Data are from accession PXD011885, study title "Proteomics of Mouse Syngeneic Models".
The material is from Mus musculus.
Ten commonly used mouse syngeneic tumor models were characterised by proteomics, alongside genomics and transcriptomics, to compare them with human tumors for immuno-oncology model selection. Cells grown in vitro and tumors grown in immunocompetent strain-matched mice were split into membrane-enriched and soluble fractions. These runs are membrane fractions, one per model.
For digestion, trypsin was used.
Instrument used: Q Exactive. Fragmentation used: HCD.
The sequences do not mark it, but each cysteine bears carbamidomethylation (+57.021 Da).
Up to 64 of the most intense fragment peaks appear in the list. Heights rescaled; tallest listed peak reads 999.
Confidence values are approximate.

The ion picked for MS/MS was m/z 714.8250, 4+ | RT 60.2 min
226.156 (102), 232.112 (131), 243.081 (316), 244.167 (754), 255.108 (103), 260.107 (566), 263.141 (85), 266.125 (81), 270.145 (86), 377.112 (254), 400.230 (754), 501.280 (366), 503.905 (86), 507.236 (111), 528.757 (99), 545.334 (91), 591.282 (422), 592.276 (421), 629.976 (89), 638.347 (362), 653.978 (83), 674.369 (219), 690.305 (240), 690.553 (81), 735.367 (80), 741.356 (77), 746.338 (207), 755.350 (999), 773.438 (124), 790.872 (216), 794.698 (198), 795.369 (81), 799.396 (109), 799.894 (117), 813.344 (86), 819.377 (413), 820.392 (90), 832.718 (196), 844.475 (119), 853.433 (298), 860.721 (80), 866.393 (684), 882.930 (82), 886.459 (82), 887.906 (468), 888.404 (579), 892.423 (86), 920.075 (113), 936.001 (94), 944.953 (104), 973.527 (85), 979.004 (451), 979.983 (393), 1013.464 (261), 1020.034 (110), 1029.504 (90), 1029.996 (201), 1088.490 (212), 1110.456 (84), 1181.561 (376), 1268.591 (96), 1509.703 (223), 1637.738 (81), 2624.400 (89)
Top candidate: VCTDCYVALHGAPGSSPACSQHTPQR
Estimated probability: 99%
PTMs: only the fixed ones; Molecular formula: C117H182N38O40S3; Theoretical neutral mass: 2855.2538 Da; Precursor mass error: +6.0 ppm; Intensity explained: 64%; Backbone bonds with an ion: 16 of 25; Protein: FYVE, RhoGEF and PH domain-containing protein 1 (Fgd1, P52734); Neutral mass: 2855.271 Da; Stretches of unproven order: V1-C2, D4-Y6, P13-S15, P17-A18, S20-Q21, P24-R26
Labelled peaks:
y3: 400.230
y4: 501.280
y5: 638.347
y7: 853.433
y8: 1013.464
y8^2: 507.236
y10: 1181.561
y10^2: 591.282
y11: 1268.591
y14: 1509.703
y14^2: 755.350
y14^3: 503.905
y15^2: 790.872
y16: 1637.738
y16^2: 819.377
y17^2: 887.906
y17^3: 592.276
y18^3: 629.976
y19^2: 979.983
y20^2: 1029.504
y23^3: 832.718
y24^3: 866.393
b2: 260.107
y14-18^2: 746.338
a2: 232.112
internal-YV: 263.141
internal-QH: 266.125
internal-CTD: 377.112
y17^2 M+1: 888.404